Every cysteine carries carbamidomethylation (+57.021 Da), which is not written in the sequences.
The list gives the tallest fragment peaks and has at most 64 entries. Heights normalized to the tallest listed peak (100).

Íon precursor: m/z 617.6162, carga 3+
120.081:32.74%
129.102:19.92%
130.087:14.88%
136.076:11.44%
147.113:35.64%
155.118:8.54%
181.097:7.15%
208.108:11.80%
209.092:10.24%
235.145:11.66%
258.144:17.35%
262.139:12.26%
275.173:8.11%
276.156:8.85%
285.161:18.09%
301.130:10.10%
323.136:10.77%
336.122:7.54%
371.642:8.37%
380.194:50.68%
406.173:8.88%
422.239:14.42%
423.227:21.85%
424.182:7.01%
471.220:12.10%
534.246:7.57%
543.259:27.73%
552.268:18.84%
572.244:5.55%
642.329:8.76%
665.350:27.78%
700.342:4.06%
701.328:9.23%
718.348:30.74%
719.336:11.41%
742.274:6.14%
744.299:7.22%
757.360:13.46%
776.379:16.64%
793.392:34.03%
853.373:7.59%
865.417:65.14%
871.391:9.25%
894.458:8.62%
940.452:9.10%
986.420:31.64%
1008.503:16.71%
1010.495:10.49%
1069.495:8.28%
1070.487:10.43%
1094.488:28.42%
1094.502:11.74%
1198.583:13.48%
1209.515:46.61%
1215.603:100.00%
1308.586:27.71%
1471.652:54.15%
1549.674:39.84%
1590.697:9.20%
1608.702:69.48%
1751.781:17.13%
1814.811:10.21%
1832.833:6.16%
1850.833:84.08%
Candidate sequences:
- VCCNHAVTNEMIFQK (confidence 90%)
Bond coverage: 7 of 14
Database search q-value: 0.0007
Residues whose order the peaks leave open: C2-H5, T8-I12
Annotated peaks:
120.081:32.74% imm F
129.102:19.92% y1-18
130.087:14.88% y1-17
136.076:11.44% ?
147.113:35.64% y1
155.118:8.54% ?
181.097:7.15% ?
208.108:11.80% ?
209.092:10.24% ?
235.145:11.66% ?
258.144:17.35% y2-17
262.139:12.26% ?
275.173:8.11% y2
276.156:8.85% ?
285.161:18.09% ?
301.130:10.10% ?
323.136:10.77% ?
336.122:7.54% b5(2+)
371.642:8.37% b6(2+)
380.194:50.68% ?
406.173:8.88% ?
422.239:14.42% y3
423.227:21.85% ?
424.182:7.01% ?
471.220:12.10% ?
534.246:7.57% ?
543.259:27.73% ?
552.268:18.84% ?
572.244:5.55% ?
642.329:8.76% ?
665.350:27.78% ?
700.342:4.06% ?
701.328:9.23% ?
718.348:30.74% ?
719.336:11.41% ?
742.274:6.14% b6
744.299:7.22% ?
757.360:13.46% ?
776.379:16.64% ?
793.392:34.03% ?
853.373:7.59% ?
865.417:65.14% ?
871.391:9.25% ?
894.458:8.62% ?
940.452:9.10% ?
986.420:31.64% ?
1008.503:16.71% ?
1010.495:10.49% y8
1069.495:8.28% ?
1070.487:10.43% ?
1094.488:28.42% ?
1094.502:11.74% ?
1198.583:13.48% ?
1209.515:46.61% ?
1215.603:100.00% ?
1308.586:27.71% ?
1471.652:54.15% ?
1549.674:39.84% ?
1590.697:9.20% ?
1608.702:69.48% ?
1751.781:17.13% y14
1814.811:10.21% ?
1832.833:6.16% ?
1850.833:84.08% precursor

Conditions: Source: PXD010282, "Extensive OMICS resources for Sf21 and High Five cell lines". The study covers Spodoptera frugiperda and Trichoplusia ni. Conditions of this sample: strain: High Five; material: cells; extract: tryptic peptides, high pH reversed-phase prefractionated; method: MaxQuant Andromeda peak list, HCD FTMS. Digestion protease: trypsin. Processing: isotope clusters collapsed and converted to charge 1; other peaks left as measured.